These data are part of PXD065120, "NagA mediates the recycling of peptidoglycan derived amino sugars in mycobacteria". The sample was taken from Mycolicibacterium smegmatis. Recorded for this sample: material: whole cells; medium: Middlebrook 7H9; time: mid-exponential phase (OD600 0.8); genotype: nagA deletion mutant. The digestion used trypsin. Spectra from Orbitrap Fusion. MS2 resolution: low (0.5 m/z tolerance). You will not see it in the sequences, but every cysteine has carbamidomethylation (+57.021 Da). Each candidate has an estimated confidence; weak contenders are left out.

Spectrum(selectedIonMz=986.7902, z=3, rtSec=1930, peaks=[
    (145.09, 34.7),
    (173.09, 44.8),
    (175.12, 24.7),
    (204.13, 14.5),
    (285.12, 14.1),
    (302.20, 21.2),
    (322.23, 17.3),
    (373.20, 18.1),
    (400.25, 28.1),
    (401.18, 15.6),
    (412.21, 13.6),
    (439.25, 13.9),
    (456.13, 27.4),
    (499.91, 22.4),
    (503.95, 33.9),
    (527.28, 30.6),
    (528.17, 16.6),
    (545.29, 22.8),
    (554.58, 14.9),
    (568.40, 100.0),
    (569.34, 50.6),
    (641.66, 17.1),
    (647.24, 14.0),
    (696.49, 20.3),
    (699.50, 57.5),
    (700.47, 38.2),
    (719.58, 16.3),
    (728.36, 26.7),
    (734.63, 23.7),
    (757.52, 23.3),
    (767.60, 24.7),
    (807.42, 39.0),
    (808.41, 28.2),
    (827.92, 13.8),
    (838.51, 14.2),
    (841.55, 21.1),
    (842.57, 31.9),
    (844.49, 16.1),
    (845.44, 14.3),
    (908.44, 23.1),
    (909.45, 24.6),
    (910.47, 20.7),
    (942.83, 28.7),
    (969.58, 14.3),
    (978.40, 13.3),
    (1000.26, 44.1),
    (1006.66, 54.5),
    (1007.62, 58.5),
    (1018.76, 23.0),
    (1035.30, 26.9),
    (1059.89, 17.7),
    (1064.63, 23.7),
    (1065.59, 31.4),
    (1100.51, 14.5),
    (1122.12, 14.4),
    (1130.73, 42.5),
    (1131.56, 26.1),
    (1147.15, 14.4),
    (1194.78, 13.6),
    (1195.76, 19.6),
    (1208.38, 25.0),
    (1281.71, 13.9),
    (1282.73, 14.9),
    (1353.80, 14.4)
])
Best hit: TAADDASEEADGGDTVTASSTPAAAKPAPGAR
Posterior probability: 0.90
Not ruled out: -
Mods: none
Share of listed intensity explained: 40%
Bond coverage: 15 of 31
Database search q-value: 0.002
Protein match: Protein-export membrane protein SecF (secF, I7G111)
Organism: Mycolicibacterium smegmatis
Neutral mass: 2957.349 Da
Interpreted peaks: 145.09: a2, 173.09: b2, 175.12: y1, 285.12: y3-H2O or y6^2, 400.25: y4, 456.13: b5-H2O, 503.95: y11^2, 527.28: b6-H2O, 545.29: b6, 554.58: y12^2, 568.40: y6, 569.34: y6 13C, 641.66: y14^2, 696.49: y7, 767.60: y8, 827.92: y18^2, 838.51: y9, 909.45: y10, 1006.66: y11, 1035.30: y23^2, 1194.78: y13, 1281.71: y14